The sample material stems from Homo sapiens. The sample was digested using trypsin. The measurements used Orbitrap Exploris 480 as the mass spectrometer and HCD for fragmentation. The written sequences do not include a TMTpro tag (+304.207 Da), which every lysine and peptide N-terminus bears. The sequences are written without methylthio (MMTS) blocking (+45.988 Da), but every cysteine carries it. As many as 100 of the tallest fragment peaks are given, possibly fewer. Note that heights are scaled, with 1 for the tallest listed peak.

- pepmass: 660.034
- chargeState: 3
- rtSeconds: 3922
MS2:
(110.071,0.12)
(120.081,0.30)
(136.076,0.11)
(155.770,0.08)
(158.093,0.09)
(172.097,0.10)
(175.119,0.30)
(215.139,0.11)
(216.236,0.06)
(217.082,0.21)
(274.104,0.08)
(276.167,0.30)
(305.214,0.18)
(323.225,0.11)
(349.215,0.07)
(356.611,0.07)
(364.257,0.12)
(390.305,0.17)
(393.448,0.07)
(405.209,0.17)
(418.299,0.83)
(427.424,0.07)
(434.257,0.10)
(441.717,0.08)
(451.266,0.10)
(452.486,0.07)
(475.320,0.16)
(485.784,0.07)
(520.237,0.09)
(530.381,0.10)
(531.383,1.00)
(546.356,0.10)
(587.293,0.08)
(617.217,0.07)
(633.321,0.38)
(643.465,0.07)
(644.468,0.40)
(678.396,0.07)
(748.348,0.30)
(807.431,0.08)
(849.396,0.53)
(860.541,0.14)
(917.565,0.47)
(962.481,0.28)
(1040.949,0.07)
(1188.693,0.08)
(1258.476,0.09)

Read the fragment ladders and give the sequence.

A neutral mass of 1977.080 Da follows from the precursor at m/z 660.034 with charge 3+.

Series: y; read from: C-terminus; start: water plus a proton (19.018):
y1 175.119: +156.101 = R
y2 276.167: +101.048 = T
y3 405.209: +129.042 = E
y4 520.237: +115.028 = D
y5 633.321: +113.084 = L/I
y6 748.348: +115.027 = D
y7 849.396: +101.048 = T
y8 962.481: +113.085 = L/I
Taking the last y ion from MH+ leaves 1015.61 = a gap, not read here

b ladder from the N-terminus, baseline proton = 1.007:
b1 418.299: +417.292 = L/I with the terminal +304.21
b2 531.383: +113.084 = L/I
b3 644.468: +113.085 = L/I
b5 860.541: +216.073 = maybe D + T, or E + S; order not shown
b6 917.565: +57.024 = G

Across the two ladders, b 917.565 to the complement of y 962.481: 99.05 = V

What the steps support is LLL<gap 216.073>GVLTDLDETR; they leave the rest open. Mass does not tell L from I, so L stands for either.

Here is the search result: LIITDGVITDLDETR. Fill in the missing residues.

- TD: calculated 216.075, observed 216.073
Whole peptide: calculated 1977.095 Da, measured 1977.080.

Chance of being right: 99%
Ions assigned: 158.093 -> y1-17; 175.119 -> y1; 215.139 -> IT internal; 217.082 -> TD internal; 274.104 -> TDG internal; 276.167 -> y2; 305.214 -> cleaved tag; 390.305 -> a1; 405.209 -> y3; 418.299 -> b1; 520.237 -> y4; 531.383 -> b2; 633.321 -> y5; 644.468 -> b3; 748.348 -> y6; 849.396 -> y7; 860.541 -> b5; 917.565 -> b6; 962.481 -> y8